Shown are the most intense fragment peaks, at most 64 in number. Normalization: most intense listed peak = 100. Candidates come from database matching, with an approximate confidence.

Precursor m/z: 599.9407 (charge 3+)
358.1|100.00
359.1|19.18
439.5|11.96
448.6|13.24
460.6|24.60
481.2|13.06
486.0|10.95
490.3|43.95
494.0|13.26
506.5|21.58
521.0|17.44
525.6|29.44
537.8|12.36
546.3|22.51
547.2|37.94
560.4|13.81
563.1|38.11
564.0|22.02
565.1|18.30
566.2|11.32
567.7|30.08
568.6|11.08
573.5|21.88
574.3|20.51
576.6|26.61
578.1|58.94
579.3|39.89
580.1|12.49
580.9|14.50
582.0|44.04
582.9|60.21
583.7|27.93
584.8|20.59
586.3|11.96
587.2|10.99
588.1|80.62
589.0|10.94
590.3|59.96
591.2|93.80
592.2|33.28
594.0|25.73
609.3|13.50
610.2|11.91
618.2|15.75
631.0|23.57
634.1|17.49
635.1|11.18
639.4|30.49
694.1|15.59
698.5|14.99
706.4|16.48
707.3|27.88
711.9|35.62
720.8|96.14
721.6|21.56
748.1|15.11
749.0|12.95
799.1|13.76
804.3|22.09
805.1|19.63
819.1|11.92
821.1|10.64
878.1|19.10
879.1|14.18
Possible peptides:
* TAENFANATGDQGYPGGK, probability 99%
Modifications: none
Error: +2.1 ppm
Fragment ions: 358.1 is y4 | 720.8 is b14++ | 582.9 is y12++ | 578.1 is y6 | 490.3 is y10++ | 563.1 is b5 | 547.2 is b11++ | 711.9 is b14-H2O++ | 639.4 is b13++ | 525.6 is y11++ | 460.6 is b9++ | 359.1 is y4 M+1 | 634.1 is b6 | 521.0 is y5 | 706.4 is y7 | 618.2 is y13++ | 748.1 is b7 | 819.1 is b8 | 821.1 is y8

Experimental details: Untargeted LC-MS runs of samples labelled Opuntia (prickly pear cactus), in two groups coded E and EndoR that were acquired on different occasions. The protein sample was treated with trypsin for digestion. Tandem mass spectra were obtained by CID. Expect fragment mass errors of up to 0.5 m/z.